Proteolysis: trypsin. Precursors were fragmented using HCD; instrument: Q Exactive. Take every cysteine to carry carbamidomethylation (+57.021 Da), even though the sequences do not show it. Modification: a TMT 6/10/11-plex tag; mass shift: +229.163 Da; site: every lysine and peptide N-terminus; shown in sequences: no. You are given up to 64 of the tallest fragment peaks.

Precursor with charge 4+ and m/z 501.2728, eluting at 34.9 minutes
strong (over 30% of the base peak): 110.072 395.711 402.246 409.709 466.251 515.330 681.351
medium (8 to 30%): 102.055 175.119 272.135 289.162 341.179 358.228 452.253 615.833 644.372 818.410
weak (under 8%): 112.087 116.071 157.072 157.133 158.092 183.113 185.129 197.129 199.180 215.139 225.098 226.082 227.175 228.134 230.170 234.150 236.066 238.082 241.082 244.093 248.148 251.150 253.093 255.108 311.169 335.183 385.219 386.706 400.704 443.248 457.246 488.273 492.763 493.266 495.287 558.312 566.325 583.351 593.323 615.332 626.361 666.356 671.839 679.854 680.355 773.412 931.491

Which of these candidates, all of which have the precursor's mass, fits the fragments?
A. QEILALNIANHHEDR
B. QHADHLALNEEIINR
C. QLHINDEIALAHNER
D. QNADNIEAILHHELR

Answer: B, QHADHLALNEEIINR.

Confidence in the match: 0.99
Fragment ions: y1 at 175.119; y2 at 289.162; y3 at 402.246; y4 at 515.330; y5 at 644.372; y6 at 773.412; b1 at 358.228; b2 at 495.287; b2^2 at 248.148; b3 at 566.325; b4 at 681.351; b4^2 at 341.179; b5 at 818.410; b5^2 at 409.709; b6 at 931.491; b6^2 at 466.251; b6^3 at 311.169; b8^2 at 558.312; b9^2 at 615.332; b10^2 at 679.854; y1-17 at 158.092; y2-17 at 272.135; y3-17 at 385.219; y5-18 at 626.361; b5-18^2 at 400.704; b6-18^2 at 457.246; b7-18^2 at 492.763; LA-28 internal at 157.133; LA internal at 185.129; II-28 internal at 199.180; DH-28 internal at 225.098; NE-18 internal at 226.082; II internal at 227.175; LN internal at 228.134; NE internal at 244.093; HL internal at 251.150; DH internal at 253.093; E immonium at 102.055; H immonium at 110.072; R-17 immonium at 112.087; tag ion at 230.170; b7-18^2 13C at 493.266; b10^2 13C at 680.355